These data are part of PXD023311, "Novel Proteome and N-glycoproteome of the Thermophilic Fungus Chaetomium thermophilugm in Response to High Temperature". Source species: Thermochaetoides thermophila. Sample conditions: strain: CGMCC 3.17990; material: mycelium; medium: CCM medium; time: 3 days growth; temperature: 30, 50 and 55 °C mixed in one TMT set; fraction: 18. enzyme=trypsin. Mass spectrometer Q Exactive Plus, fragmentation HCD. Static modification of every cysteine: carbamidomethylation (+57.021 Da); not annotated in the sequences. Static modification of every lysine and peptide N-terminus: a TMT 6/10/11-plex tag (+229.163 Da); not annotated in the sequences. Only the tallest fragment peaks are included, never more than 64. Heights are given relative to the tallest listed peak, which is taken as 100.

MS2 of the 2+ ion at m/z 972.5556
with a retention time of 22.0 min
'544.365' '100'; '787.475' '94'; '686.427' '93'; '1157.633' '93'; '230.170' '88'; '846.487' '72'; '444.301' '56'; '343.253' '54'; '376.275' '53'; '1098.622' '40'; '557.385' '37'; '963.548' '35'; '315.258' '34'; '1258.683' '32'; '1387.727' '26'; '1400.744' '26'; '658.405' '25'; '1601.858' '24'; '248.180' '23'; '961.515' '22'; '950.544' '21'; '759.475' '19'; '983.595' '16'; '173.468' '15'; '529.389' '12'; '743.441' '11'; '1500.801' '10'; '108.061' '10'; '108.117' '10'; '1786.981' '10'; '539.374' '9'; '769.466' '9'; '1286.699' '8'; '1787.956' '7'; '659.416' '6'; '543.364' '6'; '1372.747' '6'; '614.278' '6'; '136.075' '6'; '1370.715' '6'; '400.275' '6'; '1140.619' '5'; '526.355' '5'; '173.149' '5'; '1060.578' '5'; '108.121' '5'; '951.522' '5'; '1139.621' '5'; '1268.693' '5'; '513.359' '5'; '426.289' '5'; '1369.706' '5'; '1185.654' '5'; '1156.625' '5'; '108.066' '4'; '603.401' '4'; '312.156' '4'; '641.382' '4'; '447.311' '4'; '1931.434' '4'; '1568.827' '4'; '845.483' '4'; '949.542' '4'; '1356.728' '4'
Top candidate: ITIETPVDSTNPAK, very high, 99%
Theoretical neutral mass: 1943.0981 Da; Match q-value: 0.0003; From protein: Uncharacterized protein (CTHT_0062650, G0SE67); Position in protein: 304-317; Neutral mass: 1943.097 Da; Order taken from the database: none
Fragment matches:
'544.365' '100' <y3>; '787.475' '94' <b5>; '686.427' '93' <b4>; '1157.633' '93' <y9>; '230.170' '88' <intact tag>; '846.487' '72' <y6>; '444.301' '56' <b2>; '343.253' '54' <b1>; '376.275' '53' <y1>; '1098.622' '40' <b8>; '557.385' '37' <b3>; '963.548' '35' <precursor-H2O++>; '315.258' '34' <a1>; '1258.683' '32' <y10>; '1387.727' '26' <y11>; '1400.744' '26' <b11>; '658.405' '25' <y4>; '1601.858' '24' <y13>; '248.180' '23' <?>; '961.515' '22' <y7>; '950.544' '21' <?>; '759.475' '19' <a5>; '983.595' '16' <b7>; '173.468' '15' <?>; '529.389' '12' <a3>; '743.441' '11' <?>; '1500.801' '10' <y12>; '108.061' '10' <?>; '108.117' '10' <?>; '1786.981' '10' <?>; '539.374' '9' <b3-H2O>; '769.466' '9' <b5-H2O>; '1286.699' '8' <b10>; '1787.956' '7' <?>; '659.416' '6' <?>; '543.364' '6' <?>; '1372.747' '6' <a11>; '614.278' '6' <internal-PVDSTN>; '136.075' '6' <?>; '1370.715' '6' <y11-H2O isotope>; '400.275' '6' <?>; '1140.619' '5' <y9-H2O isotope>; '526.355' '5' <y3-H2O>; '173.149' '5' <?>; '1060.578' '5' <y8>; '108.121' '5' <?>; '951.522' '5' <?>; '1139.621' '5' <y9-H2O>; '1268.693' '5' <b10-H2O>; '513.359' '5' <?>; '426.289' '5' <b2-H2O>; '1369.706' '5' <y11-H2O>; '1185.654' '5' <b9>; '1156.625' '5' <?>; '108.066' '4' <?>; '603.401' '4' <?>; '312.156' '4' <internal-PVD>; '641.382' '4' <y4-NH3>; '447.311' '4' <y2>; '1931.434' '4' <?>; '1568.827' '4' <b13>; '845.483' '4' <?>; '949.542' '4' <?>; '1356.728' '4' <?>